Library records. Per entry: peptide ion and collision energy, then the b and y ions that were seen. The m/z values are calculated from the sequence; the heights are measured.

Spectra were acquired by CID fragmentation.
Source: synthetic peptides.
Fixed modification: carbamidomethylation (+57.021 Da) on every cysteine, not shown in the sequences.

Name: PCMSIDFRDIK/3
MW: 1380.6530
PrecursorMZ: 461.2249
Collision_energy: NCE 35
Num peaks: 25
147.113 2 y1
188.116 1 y3^2+
258.091 2 b2
260.197 29 y2
266.166 1 y4^2+
339.700 30 y5^2+
375.224 1 y3
389.131 1 b3
397.214 1 y6^2+
453.756 1 y7^2+
476.163 1 b4
497.272 1 y8^2+
504.225 1 b8^2+
531.325 1 y4
561.739 100 b9^2+
562.792 17 y9^2+
589.247 1 b5
618.281 1 b10^2+
642.807 5 y10^2+
678.393 1 y5
704.274 14 b6
793.420 1 y6
851.343 1 b7
993.536 1 y8
1124.577 1 y9

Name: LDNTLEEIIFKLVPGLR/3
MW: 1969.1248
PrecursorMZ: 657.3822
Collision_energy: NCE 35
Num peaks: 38
221.642 3 y4^2+
229.118 13 b2
271.176 1 y5^2+
288.203 1 y2
343.161 5 b3
345.224 2 y3
391.766 4 y7^2+
442.277 69 y4
444.209 11 b4
465.300 9 y8^2+
521.842 47 y9^2+
541.346 16 y5
557.293 14 b5
578.384 11 y10^2+
642.906 16 y11^2+
654.430 2 y6
686.336 2 b6
707.427 98 y12^2+
715.401 11 b12^2+
763.969 72 y13^2+
764.935 28 b13^2+
782.525 5 y7
813.461 3 b14^2+
814.493 35 y14^2+
815.378 9 b7
871.514 100 y15^2+
898.514 1 b16^2+
928.462 5 b8
929.028 39 y16^2+
929.593 39 y8
1041.546 2 b9
1042.677 3 y9
1155.761 1 y10
1188.615 3 b10
1284.804 1 y11
1316.710 2 b11
1429.794 1 b12
1528.862 1 b13

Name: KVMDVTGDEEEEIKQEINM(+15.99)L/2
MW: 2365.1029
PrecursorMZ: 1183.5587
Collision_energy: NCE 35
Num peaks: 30
359.211 5 b3
393.180 13 y3
474.238 27 b4
506.264 9 y4
573.307 25 b5
617.269 8 b11^2+
635.307 4 y5
674.354 21 b6
696.340 6 y11^2+
731.376 10 b7
738.332 1 b13^2+
763.365 12 y6
802.380 4 b14^2+
818.375 7 y13^2+
846.403 85 b8
866.409 8 b15^2+
891.460 93 y7
897.409 3 y15^2+
930.930 10 b16^2+
946.943 7 y16^2+
975.445 31 b9
987.472 51 b17^2+
1004.457 44 y17^2+
1004.544 44 y8
1044.494 68 b18^2+
1069.977 20 y18^2+
1104.488 42 b10
1118.011 100 b19^2+
1119.511 32 y19^2+
1133.587 37 y9

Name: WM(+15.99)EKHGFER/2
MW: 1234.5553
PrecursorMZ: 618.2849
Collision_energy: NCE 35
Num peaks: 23
175.119 2 y1
254.629 1 y4^2+
296.133 1 b4^2+
304.162 4 y2
323.159 2 y5^2+
334.122 17 b2
364.663 1 b5^2+
387.206 2 y6^2+
451.230 11 y3
451.728 11 y7^2+
463.165 13 b3
508.251 43 y4
525.245 21 y8^2+
531.229 1 b8^2+
591.260 19 b4
645.310 100 y5
728.318 1 b5
773.405 25 y6
785.340 3 b6
902.448 42 y7
932.408 3 b7
1049.483 2 y8
1061.451 12 b8

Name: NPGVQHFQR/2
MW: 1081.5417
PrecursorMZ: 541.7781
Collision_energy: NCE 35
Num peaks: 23
175.119 3 y1
212.103 4 b2
269.124 7 b3
294.156 1 y4^2+
303.178 6 y2
317.159 1 b6^2+
358.185 2 y5^2+
368.193 6 b4
390.693 1 b7^2+
407.720 4 y6^2+
436.230 97 y7^2+
450.246 13 y3
454.722 1 b8^2+
484.757 100 y8^2+
496.251 4 b5
587.305 24 y4
633.310 6 b6
715.363 36 y5
780.379 4 b7
814.432 14 y6
871.453 12 y7
908.437 4 b8
968.506 1 y8

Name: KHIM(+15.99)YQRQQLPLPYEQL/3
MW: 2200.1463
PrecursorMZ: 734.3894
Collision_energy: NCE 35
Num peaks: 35
260.160 2 y2
266.161 1 b2
345.176 1 b5^2+
379.245 1 b3
389.203 1 y3
409.205 1 b6^2+
487.255 1 b7^2+
526.281 1 b4
551.285 3 b8^2+
552.266 1 y4
615.314 4 b9^2+
649.319 29 y5
671.856 14 b10^2+
689.344 3 b5
692.883 2 y11^2+
720.382 4 b11^2+
756.912 1 y12^2+
776.924 100 b12^2+
817.403 1 b6
825.451 5 b13^2+
838.444 1 y13^2+
859.456 8 y7
906.983 23 b14^2+
968.503 1 y15^2+
971.504 40 b15^2+
972.540 19 y8
973.504 3 b7
1035.533 19 b16^2+
1037.033 15 y16^2+
1100.599 1 y9
1101.562 1 b8
1228.657 1 y10
1229.621 1 b9
1342.705 1 b10
1384.758 1 y11

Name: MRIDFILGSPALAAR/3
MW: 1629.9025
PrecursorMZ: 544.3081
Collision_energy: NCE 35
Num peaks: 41
175.119 2 y1
201.120 1 b3^2+
215.642 1 y4^2+
246.156 4 y2
251.161 1 y5^2+
288.149 1 b2
299.687 79 y6^2+
317.193 11 y3
332.168 2 b5^2+
343.203 16 y7^2+
371.714 12 y8^2+
388.710 22 b6^2+
401.233 1 b3
428.256 29 y9^2+
430.277 18 y4
445.252 57 b7^2+
473.763 17 b8^2+
484.798 2 y10^2+
501.314 18 y5
516.260 6 b4
517.279 1 b9^2+
558.332 1 y11^2+
565.805 3 b10^2+
598.367 100 y6
601.324 8 b11^2+
615.846 1 y12^2+
657.866 7 b12^2+
663.328 25 b5
672.388 1 y13^2+
685.399 20 y7
693.384 12 b13^2+
728.903 6 b14^2+
742.421 73 y8
750.438 1 y14^2+
776.412 85 b6
855.505 12 y9
889.496 33 b7
946.518 7 b8
968.589 1 y10
1033.550 17 b9
1201.640 1 b11